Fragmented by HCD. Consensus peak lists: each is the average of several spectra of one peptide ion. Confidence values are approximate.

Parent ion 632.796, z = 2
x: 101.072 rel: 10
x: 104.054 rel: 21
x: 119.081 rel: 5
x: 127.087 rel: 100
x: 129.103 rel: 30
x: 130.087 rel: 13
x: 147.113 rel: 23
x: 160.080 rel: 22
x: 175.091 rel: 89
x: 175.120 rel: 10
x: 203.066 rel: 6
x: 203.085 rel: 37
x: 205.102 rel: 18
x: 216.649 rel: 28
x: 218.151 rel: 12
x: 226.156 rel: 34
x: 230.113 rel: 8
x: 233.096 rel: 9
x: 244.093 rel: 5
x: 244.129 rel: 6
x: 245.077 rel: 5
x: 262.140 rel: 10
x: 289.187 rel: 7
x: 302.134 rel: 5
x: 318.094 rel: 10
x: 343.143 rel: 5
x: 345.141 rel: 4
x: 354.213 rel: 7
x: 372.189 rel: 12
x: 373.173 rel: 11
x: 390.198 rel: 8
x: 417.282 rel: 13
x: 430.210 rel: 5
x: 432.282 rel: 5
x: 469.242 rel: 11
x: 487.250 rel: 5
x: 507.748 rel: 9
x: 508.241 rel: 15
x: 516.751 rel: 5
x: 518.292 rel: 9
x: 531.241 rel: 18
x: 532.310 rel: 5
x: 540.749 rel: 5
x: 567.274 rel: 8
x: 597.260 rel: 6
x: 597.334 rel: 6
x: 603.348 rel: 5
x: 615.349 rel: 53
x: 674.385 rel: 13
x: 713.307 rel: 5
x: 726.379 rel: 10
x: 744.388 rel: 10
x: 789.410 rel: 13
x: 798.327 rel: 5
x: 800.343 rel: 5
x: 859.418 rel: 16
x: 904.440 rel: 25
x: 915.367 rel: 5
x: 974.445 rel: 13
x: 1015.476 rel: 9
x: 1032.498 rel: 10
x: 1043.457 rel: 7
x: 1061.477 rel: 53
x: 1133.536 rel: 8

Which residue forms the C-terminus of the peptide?
K = lysine.

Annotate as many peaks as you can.
147.11 [y1 +K], 218.15 [y2 +A], 289.19 [y3 +A], 417.28 [y4 +K], 532.31 [y5 +D], 603.35 [y6 +A], 674.39 [y7 +A], 789.41 [y8 +D], 904.44 [y9 +D], 1032.50 [y10 +Q], 516.75 [y10 2+], 1133.54 [y11 +T], 567.27 [y11 2+], 233.10 [b2 +MT], 129.10 [y1-H2O], 130.09 [y1-NH3], 1015.48 [y10-NH3], 507.75 [y10-H2O 2+], 508.24 [y10-NH3 2+], 343.14 [b3-H2O], 205.10 [a2], 345.14 [int TQD], 101.07 [Q immonium], 104.05 [M immonium]

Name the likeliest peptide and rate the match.
  MTQDDAADKAAK	0.99

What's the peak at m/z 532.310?
m/z 532.310 is labelled y5, which refers to the last 5 residues (DKAAK), charge 1+.

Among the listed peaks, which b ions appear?
b2.

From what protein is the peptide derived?
Dipeptide and tripeptide permease A (dtpA, P77304), residues 485 to 496.

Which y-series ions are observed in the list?
y1, y2, y3, y4, y5, y6, y7, y8, y9, y10 and y11.